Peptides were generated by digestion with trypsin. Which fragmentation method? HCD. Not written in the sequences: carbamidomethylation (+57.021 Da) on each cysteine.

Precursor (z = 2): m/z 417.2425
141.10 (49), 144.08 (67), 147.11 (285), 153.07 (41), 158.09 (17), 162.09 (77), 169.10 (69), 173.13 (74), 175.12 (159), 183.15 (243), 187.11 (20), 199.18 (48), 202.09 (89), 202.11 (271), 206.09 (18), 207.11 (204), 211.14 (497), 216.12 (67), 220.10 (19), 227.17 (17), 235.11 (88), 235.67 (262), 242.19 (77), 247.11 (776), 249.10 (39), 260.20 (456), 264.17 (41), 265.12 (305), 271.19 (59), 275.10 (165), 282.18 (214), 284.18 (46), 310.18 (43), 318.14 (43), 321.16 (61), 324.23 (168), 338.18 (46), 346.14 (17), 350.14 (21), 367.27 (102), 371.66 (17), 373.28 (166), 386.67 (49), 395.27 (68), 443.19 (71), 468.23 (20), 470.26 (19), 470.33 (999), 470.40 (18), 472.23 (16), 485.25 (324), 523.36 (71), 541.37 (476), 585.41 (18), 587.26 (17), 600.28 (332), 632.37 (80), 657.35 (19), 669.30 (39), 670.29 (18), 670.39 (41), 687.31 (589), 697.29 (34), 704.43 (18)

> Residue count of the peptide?
Length: 7 residues.

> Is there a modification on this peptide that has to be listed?
No, nothing to report.

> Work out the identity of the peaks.
147.11 y1 +K; 260.20 y2 +I; 373.28 y3 +L; 470.33 y4 +P; 235.67 y4(2+); 541.37 y5 +A; 271.19 y5(2+); 704.43 y6 +Y; 242.19 y2-H2O; 275.10 b2-H2O; 346.14 b3-H2O; 443.19 b4-H2O; 265.12 a2; 282.18 internal APL; 324.23 internal PLI; 395.27 internal APLI

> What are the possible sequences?
1) EYAPLIK: 99%

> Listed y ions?
y1, y2, y3, y4, y5 and y6.

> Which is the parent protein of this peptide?
RNA polymerase sigma factor (AZI87_04015, A0A162GL86, Bdellovibrio bacteriovorus), residues 29 to 35; the same sequence is also encoded elsewhere (other genes: 3).